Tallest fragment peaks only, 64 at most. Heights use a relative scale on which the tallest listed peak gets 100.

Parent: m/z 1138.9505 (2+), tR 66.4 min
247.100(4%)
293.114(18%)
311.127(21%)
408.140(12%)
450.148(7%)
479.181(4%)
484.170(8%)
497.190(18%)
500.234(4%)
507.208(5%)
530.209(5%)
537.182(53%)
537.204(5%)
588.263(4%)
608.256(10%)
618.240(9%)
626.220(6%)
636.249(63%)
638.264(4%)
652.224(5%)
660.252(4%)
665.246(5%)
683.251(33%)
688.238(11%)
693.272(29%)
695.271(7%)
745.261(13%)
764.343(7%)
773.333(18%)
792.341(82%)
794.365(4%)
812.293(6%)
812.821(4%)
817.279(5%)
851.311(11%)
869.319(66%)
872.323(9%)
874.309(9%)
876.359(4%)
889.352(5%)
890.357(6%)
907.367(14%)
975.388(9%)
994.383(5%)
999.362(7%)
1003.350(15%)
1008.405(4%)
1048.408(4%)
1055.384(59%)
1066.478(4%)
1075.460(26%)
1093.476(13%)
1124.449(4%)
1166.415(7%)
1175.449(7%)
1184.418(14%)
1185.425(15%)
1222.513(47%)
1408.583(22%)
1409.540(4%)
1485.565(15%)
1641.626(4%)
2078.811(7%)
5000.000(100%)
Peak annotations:
| m/z | ion |
|---|---|
| 311.127 | y2 |
| 497.190 | y4 |
| 626.220 | y5 |
| 683.251 | y6 |
| 812.293 | y7 |
| 869.319 | y8 |
| 1055.384 | y10 |
| 1184.418 | y11 |
| 1485.565 | y14 |
| 1641.626 | y16 |
| 408.140 | b3 |
| 537.182 | b4 |
| 636.249 | b5 |
| 693.272 | b6 |
| 792.341 | b7 |
| 907.367 | b8 |
| 994.383 | b9 |
| 1093.476 | b10 |
| 1222.513 | b11 |
| 1408.583 | b13 |
| 293.114 | y2-H2O |
| 479.181 | y4-H2O |
| 665.246 | y6-H2O |
| 851.311 | y8-H2O |
| 1166.415 | y11-H2O |
| 618.240 | b5-H2O |
| 889.352 | b8-H2O |
| 1075.460 | b10-H2O |
| 608.256 | a5 |
| 764.343 | a7 |
| 1185.425 | y11 iso1 |
Proposed sequence: DYEEVGVDSVEGEGEGEGEEY
ID confidence: very strong
Calculated mass: 2275.8764 Da
Precursor mass error: +4.4 ppm
Matched intensity: 70%
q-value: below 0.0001
Measured neutral mass: 2275.886 Da
Residues the ladder does not order: D1-E3, G12-E13, G18-E19, E20-Y21

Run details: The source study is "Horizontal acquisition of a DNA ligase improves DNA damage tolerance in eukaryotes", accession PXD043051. Material from Adineta vaga was analysed. Recorded for this sample: material: whole animal soluble protein extract. Protein digestion was performed with trypsin. The spectra were recorded on timsTOF Pro.